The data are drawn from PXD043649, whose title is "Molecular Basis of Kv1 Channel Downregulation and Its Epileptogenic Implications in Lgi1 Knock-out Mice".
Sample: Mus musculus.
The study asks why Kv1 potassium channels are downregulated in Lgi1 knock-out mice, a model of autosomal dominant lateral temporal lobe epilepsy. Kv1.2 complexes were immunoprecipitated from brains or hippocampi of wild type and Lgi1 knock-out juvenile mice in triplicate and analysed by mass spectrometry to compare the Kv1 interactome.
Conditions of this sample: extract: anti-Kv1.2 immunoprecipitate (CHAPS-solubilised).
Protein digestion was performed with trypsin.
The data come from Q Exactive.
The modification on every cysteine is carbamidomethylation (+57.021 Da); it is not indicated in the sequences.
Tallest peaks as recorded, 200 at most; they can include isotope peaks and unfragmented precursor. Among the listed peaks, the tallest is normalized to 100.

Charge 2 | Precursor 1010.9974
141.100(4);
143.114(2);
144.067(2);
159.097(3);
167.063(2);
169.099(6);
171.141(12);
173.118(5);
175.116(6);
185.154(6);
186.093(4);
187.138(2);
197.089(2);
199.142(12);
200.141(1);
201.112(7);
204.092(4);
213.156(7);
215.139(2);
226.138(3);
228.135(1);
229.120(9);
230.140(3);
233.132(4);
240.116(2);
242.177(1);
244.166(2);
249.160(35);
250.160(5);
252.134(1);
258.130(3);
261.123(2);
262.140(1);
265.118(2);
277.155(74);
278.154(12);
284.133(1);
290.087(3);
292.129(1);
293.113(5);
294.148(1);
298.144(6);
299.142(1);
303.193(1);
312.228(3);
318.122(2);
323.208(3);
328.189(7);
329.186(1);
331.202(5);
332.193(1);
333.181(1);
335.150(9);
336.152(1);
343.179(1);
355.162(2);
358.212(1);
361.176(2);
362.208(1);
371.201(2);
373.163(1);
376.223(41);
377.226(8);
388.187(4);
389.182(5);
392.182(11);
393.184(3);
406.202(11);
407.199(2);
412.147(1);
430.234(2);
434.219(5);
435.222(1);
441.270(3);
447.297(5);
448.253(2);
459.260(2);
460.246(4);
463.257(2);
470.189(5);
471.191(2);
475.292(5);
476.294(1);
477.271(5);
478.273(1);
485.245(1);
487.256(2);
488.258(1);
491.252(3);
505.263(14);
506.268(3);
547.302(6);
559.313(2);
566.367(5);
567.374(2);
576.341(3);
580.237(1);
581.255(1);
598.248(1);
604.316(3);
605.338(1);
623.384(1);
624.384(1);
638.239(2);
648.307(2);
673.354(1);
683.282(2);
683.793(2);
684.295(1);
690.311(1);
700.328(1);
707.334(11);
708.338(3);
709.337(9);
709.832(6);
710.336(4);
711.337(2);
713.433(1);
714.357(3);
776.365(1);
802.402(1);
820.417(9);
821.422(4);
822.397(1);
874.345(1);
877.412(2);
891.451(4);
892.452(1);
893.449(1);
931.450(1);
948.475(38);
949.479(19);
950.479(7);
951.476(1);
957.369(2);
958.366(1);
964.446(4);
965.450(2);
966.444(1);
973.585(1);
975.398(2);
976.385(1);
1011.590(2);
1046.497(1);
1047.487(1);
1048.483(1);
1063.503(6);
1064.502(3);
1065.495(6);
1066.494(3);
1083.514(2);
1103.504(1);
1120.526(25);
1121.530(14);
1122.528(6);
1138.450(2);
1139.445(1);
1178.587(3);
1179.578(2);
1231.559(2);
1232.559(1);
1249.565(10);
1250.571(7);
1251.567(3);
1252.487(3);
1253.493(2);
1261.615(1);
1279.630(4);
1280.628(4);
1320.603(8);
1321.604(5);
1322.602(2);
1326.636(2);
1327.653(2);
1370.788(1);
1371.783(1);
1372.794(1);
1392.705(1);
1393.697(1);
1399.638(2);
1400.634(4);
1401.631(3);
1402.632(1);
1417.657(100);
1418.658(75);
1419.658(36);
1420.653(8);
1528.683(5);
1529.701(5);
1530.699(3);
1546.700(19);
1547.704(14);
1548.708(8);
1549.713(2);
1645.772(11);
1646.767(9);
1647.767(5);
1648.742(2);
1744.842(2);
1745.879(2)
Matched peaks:
| m/z | ion |
|---|---|
| 335.150 | y2 |
| 434.219 | y3 |
| 547.302 | y4 |
| 707.334 | y5 |
| 820.417 | y6 |
| 891.451 | y7 |
| 948.475 | y8 |
| 1063.503 | y9 |
| 1120.526 | y10 |
| 1249.565 | y11 |
| 1320.603 | y12 |
| 1417.657 | y13 |
| 709.337 | y13²⁺ |
| 1546.700 | y14 |
| 1645.772 | y15 |
| 1744.842 | y16 |
| 277.155 | b2 |
| 376.223 | b3 |
| 475.292 | b4 |
| 318.122 | y2-NH3 |
| 690.311 | y5-NH3 |
| 931.450 | y8-NH3 |
| 1103.504 | y10-NH3 |
| 1231.559 | y11-H2O |
| 1399.638 | y13-H2O |
| 1400.634 | y13-NH3 |
| 700.328 | y13-H2O²⁺ |
| 1528.683 | y14-H2O |
| 358.212 | b3-H2O |
| 249.160 | a2 |
| 447.297 | a4 |
| 169.099 | internal PA |
| 229.120 | internal VE |
| 312.228 | internal LVV |
| 328.189 | internal VVE |
| 355.162 | internal PAEG |
| 441.270 | internal LVVE |
| 470.189 | internal PAEGD |
| 336.152 | y2 13C |
| 377.226 | b3 13C |
| 435.222 | y3 13C |
| 471.191 | internal PAEGD 13C |
| 476.294 | b4 13C |
| 708.338 | y5 13C |
| 821.422 | y6 13C |
| 892.452 | y7 13C |
| 893.449 | y7 13C2 |
| 949.479 | y8 13C |
| 950.479 | y8 13C2 |
| 951.476 | y8 13C3 |
| 1064.502 | y9 13C |
| 1121.530 | y10 13C |
| 1122.528 | y10 13C2 |
| 1232.559 | y11-H2O 13C |
| 1250.571 | y11 13C |
| 1251.567 | y11 13C2 |
| 1321.604 | y12 13C |
| 1322.602 | y12 13C2 |
| 1401.631 | y13-NH3 13C |
| 1402.632 | y13-NH3 13C2 |
| 1418.658 | y13 13C |
| 1419.658 | y13 13C2 |
| 1420.653 | y13 13C3 |
| 1547.704 | y14 13C |
| 1548.708 | y14 13C2 |
| 1549.713 | y14 13C3 |
| 1646.767 | y15 13C |
| 1647.767 | y15 13C2 |
ID: YLVVEPAEGDGALCLVCR
Conf.: secure
Mods: only the fixed ones; Precursor mass error: +2.2 ppm; From protein: EPM2A-interacting protein 1 (Epm2aip1, Q8VEH5); Measured neutral mass: 2019.980 Da; Order not shown by the fragments: Y1-L2, C17-R18
Another precursor seems to contribute: TPQNSADCTYNLSSTLTLTSTQYNSHK (3+, m/z 1011.48): y4 485.245, y5 648.307, y6 776.365, y7 877.412, y8 964.446, y9 1065.495, b10 1138.450, y10 1178.587, b11 1252.487, y11 1279.630, y12 1392.705